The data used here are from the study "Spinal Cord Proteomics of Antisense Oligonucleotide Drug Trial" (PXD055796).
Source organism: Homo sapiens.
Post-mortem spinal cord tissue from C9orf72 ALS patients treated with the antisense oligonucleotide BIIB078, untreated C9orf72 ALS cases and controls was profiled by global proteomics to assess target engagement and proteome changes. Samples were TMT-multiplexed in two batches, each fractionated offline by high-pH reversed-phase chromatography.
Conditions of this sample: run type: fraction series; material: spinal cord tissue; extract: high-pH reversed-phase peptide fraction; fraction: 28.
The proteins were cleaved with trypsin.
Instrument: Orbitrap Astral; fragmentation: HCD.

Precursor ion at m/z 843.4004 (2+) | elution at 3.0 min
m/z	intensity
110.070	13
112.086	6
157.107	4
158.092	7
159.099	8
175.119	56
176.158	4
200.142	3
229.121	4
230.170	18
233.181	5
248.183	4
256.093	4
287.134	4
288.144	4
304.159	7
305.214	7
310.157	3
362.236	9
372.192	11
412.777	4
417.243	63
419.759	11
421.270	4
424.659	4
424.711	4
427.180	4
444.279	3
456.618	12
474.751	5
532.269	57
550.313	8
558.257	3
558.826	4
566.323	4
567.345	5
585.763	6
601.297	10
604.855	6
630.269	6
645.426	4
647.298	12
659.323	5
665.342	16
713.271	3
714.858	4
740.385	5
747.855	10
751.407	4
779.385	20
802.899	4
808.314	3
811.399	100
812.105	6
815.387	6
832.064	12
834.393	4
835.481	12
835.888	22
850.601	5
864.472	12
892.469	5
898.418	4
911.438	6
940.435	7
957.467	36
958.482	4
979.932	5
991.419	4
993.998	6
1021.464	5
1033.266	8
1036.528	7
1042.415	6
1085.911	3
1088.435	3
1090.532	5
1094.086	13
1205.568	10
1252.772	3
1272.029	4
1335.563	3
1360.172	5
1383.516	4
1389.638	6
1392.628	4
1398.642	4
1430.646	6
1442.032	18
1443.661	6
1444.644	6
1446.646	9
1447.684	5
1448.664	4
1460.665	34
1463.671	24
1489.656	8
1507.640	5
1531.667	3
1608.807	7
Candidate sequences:
1. [+304.2071]-GSTDNLM[+15.9949]DDIER (confidence 99%)
Theoretical neutral mass: 1684.7899 Da | Share of listed intensity explained: 48% | Backbone bonds with an ion: 10 of 11 | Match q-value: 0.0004 | Organism: Homo sapiens | Neutral mass: 1684.786 Da | Stretches of unproven order: S2-T3
Matched peaks: 175.119 y1 | 304.159 y2 | 417.243 y3 | 532.269 y4 | 647.298 y5 | 1021.464 y8 | 362.236 b1 | 550.313 b3 | 665.342 b4 | 779.385 b5 | 892.469 b6 | 157.107 y1-18 | 158.092 y1-17 | 287.134 y2-17 | 630.269 y5-17 | 957.467 y8-64 | 1090.532 b8-64 | 1205.568 b9-64 | 1447.684 b11-64 | 421.270 a2 | 864.472 a6 | 811.399 prec-64(2+) | 834.393 prec-18(2+) | 112.086 R-17 immonium | 305.214 cleaved tag